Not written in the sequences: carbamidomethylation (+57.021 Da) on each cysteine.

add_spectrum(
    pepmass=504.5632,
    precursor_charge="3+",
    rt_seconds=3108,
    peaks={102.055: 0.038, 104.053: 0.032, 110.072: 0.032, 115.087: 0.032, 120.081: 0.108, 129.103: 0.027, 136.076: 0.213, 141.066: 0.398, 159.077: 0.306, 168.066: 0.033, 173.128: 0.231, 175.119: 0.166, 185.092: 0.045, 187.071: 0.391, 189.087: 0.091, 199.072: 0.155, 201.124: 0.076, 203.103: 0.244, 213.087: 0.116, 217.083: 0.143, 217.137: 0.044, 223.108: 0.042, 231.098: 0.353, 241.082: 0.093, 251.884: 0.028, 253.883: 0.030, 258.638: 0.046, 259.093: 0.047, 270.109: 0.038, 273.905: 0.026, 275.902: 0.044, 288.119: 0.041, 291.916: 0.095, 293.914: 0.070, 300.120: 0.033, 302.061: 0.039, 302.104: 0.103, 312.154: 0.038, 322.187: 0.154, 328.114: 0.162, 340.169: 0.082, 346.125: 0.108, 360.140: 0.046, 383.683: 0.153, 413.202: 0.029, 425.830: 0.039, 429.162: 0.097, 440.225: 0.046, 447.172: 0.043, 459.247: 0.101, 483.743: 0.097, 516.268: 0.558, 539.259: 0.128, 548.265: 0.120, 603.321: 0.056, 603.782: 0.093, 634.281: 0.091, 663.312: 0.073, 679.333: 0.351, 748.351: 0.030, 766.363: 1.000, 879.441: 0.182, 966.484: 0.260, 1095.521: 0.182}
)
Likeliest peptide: ADTEESISYGHFR (confidence 0.99)
Elemental formula: C65H94N18O24
Mass error: -0.7 ppm
Backbone bonds with an ion: 11 of 12
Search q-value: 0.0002
Marked peaks: imm E at 102.055, imm H at 110.072, imm F at 120.081, imm Y at 136.076, a2 at 159.077, int SI-CO at 173.128, y1 at 175.119, b2 at 187.071, int DT-CO at 189.087, int DT-H2O at 199.072, int SI at 201.124, int TE-CO at 203.103, int TE-H2O at 213.087, int DT at 217.083, int TE at 231.098, int EE-H2O at 241.082, y4++ at 258.638, int EE at 259.093, b3-H2O at 270.109, b3 at 288.119, y2 at 322.187, int DTE-H2O at 328.114, y5++ at 340.169, int DTE at 346.125, int TEE at 360.140, y6++ at 383.683, y7++ at 440.225, int TEES at 447.172, y3 at 459.247, y8++ at 483.743, y4 at 516.268, y9-H2O++ at 539.259, y9++ at 548.265, y10-H2O++ at 603.782, y11++ at 663.312, y5 at 679.333, y6-H2O at 748.351, y6 at 766.363, y7 at 879.441, y8 at 966.484, y9 at 1095.521

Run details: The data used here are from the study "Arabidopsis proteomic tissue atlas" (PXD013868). Taxon: Arabidopsis thaliana. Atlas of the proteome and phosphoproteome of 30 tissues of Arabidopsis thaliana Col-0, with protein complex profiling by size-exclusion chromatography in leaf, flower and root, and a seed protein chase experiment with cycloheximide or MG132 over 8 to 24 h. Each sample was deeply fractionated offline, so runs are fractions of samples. Protease: trypsin. The mass spectrometer used was Q Exactive HF, with HCD as the fragmentation method.